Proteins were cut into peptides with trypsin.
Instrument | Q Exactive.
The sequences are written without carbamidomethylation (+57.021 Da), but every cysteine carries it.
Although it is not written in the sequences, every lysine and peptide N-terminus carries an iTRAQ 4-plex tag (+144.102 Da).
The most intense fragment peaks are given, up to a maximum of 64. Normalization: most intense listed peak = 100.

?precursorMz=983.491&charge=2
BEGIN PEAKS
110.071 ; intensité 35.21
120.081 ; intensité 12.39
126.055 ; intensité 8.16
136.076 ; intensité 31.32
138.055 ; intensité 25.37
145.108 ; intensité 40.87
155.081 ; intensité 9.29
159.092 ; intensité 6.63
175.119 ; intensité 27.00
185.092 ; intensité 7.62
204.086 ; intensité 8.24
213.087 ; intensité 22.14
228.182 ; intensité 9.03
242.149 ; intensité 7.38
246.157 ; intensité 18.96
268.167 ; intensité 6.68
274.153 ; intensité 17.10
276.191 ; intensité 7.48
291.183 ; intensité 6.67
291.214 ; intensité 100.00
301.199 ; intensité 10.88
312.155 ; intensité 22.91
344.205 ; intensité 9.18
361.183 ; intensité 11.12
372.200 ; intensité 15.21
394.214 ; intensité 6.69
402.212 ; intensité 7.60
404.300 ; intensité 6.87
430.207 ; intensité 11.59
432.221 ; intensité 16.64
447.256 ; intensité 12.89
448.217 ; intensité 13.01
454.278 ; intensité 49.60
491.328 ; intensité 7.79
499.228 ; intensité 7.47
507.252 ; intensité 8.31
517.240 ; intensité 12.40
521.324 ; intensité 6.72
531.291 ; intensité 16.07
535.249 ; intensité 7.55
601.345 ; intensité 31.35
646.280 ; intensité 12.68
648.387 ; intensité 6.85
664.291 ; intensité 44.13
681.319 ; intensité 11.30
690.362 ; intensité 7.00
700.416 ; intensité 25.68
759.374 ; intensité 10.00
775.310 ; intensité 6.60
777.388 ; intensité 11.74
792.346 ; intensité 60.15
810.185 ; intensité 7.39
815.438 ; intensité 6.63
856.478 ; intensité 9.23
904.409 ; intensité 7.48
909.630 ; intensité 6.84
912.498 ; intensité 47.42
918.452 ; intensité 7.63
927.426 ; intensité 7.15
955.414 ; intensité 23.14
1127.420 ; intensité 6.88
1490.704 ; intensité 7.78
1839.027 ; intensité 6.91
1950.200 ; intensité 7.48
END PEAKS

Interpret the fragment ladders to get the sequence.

Precursor neutral mass is 1964.967 Da (m/z 983.491, charge state 2+).

y series, read from the C-terminus, starting from water plus a proton (19.018):
y1 291.214: +272.196 = K(+144.10)
y2 454.278: +163.064 = Y
y3 601.345: +147.067 = F
y4 700.416: +99.071 = V
y5 815.438: +115.022 = D
y6 912.498: +97.060 = P
The whole peptide (MH+) lies 1053.48 above the last y ion, matching unidentified residues

b ladder, starting at 1.007 for a proton, read from the N-terminus:
b1 274.153: +273.146 = E with the terminal +144.10
b2 361.183: +87.030 = S
b3 448.217: +87.034 = S
b4 535.249: +87.032 = S
b5 664.291: +129.042 = E
b6 792.346: +128.055 = Q
b7 955.414: +163.068 = Y

Across the two ladders, b 955.414 to the complement of y 912.498: 99.07 = V

This spectrum was matched to ESSSEQYVPDVFYK, which has a computed mass of 1964.961 Da.

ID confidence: very strong
Assignments: 291.214 y1 +K | 454.278 y2 +Y | 601.345 y3 +F | 700.416 y4 +V | 815.438 y5 +D | 912.498 y6 +P | 274.153 b1 +E | 361.183 b2 +S | 448.217 b3 +S | 535.249 b4 +S | 664.291 b5 +E | 792.346 b6 +Q | 955.414 b7 +Y | 430.207 b3-H2O | 517.240 b4-H2O | 646.280 b5-H2O | 775.310 b6-NH3 | 246.157 a1 | 507.252 a4 | 185.092 internal-PD-CO | 213.087 internal-PD | 312.155 internal-VPD | 120.081 imm(F) | 136.076 imm(Y) | 145.108 whole tag